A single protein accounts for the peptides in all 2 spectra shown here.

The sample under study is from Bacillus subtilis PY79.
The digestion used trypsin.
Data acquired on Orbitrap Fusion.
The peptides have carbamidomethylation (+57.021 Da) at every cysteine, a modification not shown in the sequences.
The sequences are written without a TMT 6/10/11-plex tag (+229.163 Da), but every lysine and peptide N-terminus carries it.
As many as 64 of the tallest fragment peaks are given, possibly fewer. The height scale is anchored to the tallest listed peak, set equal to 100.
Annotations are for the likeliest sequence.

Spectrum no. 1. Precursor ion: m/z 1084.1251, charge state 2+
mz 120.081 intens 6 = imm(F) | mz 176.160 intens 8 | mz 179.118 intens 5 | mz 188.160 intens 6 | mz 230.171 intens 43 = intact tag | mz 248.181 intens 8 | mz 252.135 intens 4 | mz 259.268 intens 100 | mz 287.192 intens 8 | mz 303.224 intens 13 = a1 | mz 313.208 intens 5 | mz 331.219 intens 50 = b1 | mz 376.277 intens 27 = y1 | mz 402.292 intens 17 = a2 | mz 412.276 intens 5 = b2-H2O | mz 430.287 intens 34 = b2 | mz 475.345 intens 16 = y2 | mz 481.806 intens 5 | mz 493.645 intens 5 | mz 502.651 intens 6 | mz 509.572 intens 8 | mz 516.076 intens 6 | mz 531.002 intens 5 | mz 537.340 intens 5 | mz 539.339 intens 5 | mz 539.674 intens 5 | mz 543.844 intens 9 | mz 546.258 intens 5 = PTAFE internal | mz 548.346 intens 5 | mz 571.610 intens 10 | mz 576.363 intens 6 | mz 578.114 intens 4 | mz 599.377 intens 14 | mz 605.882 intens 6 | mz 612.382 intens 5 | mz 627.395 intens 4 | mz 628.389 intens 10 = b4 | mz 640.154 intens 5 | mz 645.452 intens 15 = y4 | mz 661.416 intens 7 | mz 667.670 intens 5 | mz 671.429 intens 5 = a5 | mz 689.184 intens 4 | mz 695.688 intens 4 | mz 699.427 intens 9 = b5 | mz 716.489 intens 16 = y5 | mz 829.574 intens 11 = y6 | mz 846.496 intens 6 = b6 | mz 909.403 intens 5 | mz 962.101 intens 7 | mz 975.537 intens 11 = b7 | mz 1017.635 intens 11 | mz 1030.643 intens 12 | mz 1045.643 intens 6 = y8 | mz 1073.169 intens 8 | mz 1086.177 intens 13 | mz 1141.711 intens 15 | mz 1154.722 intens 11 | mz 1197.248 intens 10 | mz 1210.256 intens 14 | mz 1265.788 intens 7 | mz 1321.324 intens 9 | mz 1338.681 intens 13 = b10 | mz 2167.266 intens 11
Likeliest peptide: TVPTAFEFTDIAGIVK
Match confidence: 0.99

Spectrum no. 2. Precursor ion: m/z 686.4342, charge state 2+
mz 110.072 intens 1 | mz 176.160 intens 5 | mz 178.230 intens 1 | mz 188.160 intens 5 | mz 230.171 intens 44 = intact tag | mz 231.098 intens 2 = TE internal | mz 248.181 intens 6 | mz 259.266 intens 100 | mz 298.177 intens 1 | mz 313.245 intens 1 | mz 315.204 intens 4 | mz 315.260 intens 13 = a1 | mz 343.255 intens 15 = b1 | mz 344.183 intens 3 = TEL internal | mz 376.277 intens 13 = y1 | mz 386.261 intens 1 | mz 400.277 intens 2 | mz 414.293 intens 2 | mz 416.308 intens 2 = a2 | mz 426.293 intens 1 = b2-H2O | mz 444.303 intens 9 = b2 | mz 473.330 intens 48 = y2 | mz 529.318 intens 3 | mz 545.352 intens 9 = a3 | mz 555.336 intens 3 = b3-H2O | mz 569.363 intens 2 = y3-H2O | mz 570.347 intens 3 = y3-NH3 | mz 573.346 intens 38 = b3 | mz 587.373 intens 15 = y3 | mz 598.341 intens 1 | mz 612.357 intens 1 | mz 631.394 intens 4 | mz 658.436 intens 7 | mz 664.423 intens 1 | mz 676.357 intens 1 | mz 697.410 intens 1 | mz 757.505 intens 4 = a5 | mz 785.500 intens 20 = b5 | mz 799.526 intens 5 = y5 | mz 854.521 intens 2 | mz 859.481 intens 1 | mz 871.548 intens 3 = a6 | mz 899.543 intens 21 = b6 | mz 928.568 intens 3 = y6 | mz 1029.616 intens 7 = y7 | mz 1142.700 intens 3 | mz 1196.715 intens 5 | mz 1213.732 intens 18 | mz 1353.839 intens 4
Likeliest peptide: LTELVNPK
Match confidence: 0.99

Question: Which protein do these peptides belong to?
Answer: Ribosome-binding ATPase YchF (ychF, P37518).

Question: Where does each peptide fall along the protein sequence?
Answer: LTELVNPK (54-61), TVPTAFEFTDIAGIVK (63-78).

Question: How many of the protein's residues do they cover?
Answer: Of 366 residues, they cover 24 (7%).